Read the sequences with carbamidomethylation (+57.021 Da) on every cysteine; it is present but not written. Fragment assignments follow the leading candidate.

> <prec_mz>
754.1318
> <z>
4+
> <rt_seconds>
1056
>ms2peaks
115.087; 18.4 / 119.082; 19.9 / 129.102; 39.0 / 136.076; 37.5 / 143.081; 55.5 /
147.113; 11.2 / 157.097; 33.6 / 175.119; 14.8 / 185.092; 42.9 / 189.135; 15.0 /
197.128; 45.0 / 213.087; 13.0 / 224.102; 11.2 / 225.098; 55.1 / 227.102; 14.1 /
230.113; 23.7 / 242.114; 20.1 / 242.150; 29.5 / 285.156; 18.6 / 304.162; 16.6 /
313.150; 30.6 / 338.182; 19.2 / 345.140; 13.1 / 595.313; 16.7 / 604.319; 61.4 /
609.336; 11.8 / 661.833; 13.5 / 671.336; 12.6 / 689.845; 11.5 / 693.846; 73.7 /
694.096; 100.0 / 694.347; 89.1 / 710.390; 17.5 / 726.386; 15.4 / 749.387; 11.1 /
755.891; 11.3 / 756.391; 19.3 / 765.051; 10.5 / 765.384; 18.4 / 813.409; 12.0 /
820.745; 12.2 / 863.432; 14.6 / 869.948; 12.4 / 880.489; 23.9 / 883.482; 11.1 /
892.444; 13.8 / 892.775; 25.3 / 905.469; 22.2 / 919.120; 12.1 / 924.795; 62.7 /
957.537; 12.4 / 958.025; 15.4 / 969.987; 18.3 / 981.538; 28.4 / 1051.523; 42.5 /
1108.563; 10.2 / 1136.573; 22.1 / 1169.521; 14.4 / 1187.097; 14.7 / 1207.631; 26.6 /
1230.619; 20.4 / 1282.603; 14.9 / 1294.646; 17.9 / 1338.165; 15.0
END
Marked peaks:
* 694.096 = y25(4+)+i
* 694.347 = y25(4+)+2i
* 693.846 = y25(4+)
* 924.795 = y25(3+)
* 143.081 = b2
* 1051.523 = y17(2+)
* 129.102 = y1-H2O
* 136.076 = Y immonium
* 313.150 = PSGA internal
* 242.150 = b3
* 892.775 = y24(3+)+i
* 905.469 = y15(2+)
* 1136.573 = y19(2+)
* 1230.619 = y21(2+)
* 242.114 = PSG internal
* 115.087 = a2
* 969.987 = y16(2+)
* 1294.646 = y23(2+)
* 1338.165 = y24(2+)
* 1187.097 = y20(2+)
* 863.432 = y23(3+)
* 892.444 = y24(3+)
* 869.948 = y14(2+)
* 820.745 = y21(3+)
* 813.409 = y13(2+)
* 224.102 = PSG-H2O internal
* 147.113 = y1
* 883.482 = y7
Best match: AAVPSGASTGIYEALELRDNDKTRYMGK
Chance of being right: 99%
Could also be: none
Formula: C129H209N37O44S | Monoisotopic mass: 3012.4975 Da | Explained intensity: 54% | Cleavages seen: 14 of 27 | From protein: Alpha-enolase (ENO1, P06733) | Position in protein: 33-60 | Organism: Homo sapiens | Precursor neutral mass: 3012.498 Da | Order taken from the database: G6-A7, G10-I11, E16-D21, K22-G27

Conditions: Sample origin: Homo sapiens. Digest: trypsin. Which fragmentation method? HCD.